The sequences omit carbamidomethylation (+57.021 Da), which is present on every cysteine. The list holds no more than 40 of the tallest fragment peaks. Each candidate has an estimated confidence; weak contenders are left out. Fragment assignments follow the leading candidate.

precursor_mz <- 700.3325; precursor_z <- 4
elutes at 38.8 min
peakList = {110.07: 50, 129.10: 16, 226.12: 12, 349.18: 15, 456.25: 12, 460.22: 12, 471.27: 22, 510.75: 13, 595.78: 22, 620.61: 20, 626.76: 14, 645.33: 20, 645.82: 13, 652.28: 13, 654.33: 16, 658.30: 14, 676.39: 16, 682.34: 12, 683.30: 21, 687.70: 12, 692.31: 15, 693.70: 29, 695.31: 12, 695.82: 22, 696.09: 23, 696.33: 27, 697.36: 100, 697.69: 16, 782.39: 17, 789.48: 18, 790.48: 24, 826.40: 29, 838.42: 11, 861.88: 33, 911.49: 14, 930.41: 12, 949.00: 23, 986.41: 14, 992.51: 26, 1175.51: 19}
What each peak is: 471.27 -> y4+; 697.36 -> y6+; 349.18 -> y6++; 826.40 -> y7+; 838.42 -> y14++; 986.41 -> b8+; 626.76 -> b10++; 683.30 -> b11++; 861.88 -> b14++; 930.41 -> b15++; 620.61 -> b15+++; 658.30 -> b16+++; 695.82 -> p-H2O++++; 226.12 -> PQ internal; 110.07 -> immonium H
Best candidate: ETPREDEEHELELDHLEPEPQAR
Confidence: strong, 90%
PTMs: none
Precursor error: +7.8 ppm
Intensity explained: 47%
Bonds covered: 9 of 22
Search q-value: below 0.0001
Protein: Piezo-type mechanosensitive ion channel component 1 (Piezo1, E2JF22)
Observed mass: 2797.301 Da

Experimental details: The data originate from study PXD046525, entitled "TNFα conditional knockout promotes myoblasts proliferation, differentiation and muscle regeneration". Sample species: Mus musculus. Proteins were subjected to digestion with trypsin. Run on Orbitrap Exploris 480, fragmented with HCD.